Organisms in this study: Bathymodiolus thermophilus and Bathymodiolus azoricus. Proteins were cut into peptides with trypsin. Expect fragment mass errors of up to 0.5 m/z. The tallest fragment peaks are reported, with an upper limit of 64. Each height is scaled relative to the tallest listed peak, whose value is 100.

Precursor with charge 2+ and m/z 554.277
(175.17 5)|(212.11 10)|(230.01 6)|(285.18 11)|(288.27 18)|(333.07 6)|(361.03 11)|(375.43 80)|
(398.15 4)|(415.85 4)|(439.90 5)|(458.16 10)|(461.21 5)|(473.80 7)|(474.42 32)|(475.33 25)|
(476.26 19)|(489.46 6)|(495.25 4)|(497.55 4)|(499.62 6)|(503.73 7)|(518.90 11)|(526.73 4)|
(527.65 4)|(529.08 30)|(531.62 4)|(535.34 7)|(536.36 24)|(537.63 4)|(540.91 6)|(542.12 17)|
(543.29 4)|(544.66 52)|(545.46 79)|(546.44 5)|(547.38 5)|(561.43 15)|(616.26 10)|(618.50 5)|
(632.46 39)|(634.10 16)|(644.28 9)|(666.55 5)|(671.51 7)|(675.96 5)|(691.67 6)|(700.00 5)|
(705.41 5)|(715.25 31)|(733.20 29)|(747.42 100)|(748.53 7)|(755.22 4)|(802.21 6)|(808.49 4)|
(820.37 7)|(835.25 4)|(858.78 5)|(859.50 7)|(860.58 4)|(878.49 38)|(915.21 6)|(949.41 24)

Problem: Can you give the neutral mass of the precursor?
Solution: Multiplying (m/z − 1.00728) by 2 gives a neutral mass of 1106.539 Da.

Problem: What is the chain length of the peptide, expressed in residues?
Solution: The peptide is 11 residues long.

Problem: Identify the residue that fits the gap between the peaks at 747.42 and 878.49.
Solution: It works out to 131.07, which fits methionine (M) (residue mass 131.04).

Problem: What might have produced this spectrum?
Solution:
- ASAMDASVSLR | 0.99

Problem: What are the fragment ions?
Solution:
ion	m/z
y1	175.17
b3-H2O	212.11
y2	288.27
y3	375.43
y8^2	439.90
b5-H2O	458.16
y4	474.42
b5	476.26
y10^2	518.90
precursor-H2O^2	545.46
b6	547.38
y5	561.43
b7-H2O	616.26
y6	632.46
a8	705.41
y7	747.42
y7 iso1	748.53
b9	820.37
y8	878.49
y9	949.41

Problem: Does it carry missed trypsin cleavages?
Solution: No, none.